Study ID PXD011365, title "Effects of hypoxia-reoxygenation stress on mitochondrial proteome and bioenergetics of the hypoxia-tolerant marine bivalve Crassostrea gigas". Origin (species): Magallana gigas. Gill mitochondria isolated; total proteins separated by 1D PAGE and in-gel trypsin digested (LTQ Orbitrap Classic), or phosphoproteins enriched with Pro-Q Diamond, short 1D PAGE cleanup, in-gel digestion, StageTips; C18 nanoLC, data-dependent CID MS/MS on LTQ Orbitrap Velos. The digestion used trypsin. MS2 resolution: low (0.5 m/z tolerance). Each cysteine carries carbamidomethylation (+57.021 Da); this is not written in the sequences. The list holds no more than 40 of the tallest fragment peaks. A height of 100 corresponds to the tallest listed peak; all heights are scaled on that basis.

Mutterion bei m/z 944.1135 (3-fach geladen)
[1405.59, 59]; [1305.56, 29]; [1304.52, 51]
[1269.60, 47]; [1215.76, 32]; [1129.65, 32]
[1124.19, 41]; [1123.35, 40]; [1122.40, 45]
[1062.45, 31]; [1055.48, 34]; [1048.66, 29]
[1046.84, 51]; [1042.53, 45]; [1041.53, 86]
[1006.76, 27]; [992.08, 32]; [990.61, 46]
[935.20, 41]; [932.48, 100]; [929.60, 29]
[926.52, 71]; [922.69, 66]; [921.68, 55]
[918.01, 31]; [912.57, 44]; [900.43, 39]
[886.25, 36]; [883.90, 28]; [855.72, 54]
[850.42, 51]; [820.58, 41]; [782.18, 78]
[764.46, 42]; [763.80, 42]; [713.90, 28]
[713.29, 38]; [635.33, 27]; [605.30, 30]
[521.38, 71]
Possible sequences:
  QDDGEFEQLEITPLSSPPELPDVM(+15.99)K | high, 90%
Elemental formula: C123H192N28O46S | Calculated monoisotopic mass: 2829.3266 Da | Intensity explained: 33% | Backbone bonds with an ion: 8 of 24 | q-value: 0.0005
Peaks accounted for:
ion	m/z
y9++	521.38
y5	605.30
y13++	713.29
y14++	763.80
y15++	820.58
y9	1041.53
y9 iso1	1042.53
b9	1062.45
y11	1215.76
b23++	1269.60
b11	1304.52
b11 iso1	1305.56
b12	1405.59